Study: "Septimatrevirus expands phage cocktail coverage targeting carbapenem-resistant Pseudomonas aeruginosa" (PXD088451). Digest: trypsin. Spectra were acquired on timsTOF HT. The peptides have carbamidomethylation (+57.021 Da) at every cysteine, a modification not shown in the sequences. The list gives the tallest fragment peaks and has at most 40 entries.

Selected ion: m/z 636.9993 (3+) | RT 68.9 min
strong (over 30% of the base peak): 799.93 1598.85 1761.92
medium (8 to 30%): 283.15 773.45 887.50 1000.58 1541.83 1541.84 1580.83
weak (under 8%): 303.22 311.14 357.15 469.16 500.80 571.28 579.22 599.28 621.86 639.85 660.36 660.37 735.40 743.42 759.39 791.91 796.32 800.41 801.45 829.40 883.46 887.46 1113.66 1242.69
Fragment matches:
y2: 303.22
y5: 660.37
y6: 773.45
y7: 887.50
y8: 1000.58
y8²⁺: 500.80
y9: 1113.66
y10: 1242.69
y10²⁺: 621.86
y14: 1541.83
y15: 1598.85
y15²⁺: 799.93
y16: 1761.92
b2: 311.14
b8: 796.32
y15-H2O: 1580.83
b6-NH3: 579.22
a2: 283.15
Best hit: FYGGGNAEILNLDEIRK [0.99]
Modified residues: none | Chemical formula: C85H133N23O27 | Calculated mass: 1907.9741 Da | Precursor mass error: +1.0 ppm | Matched intensity: 82% | Bonds covered: 10 of 16 | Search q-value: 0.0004 | Peptide ends: one end was not made by the enzyme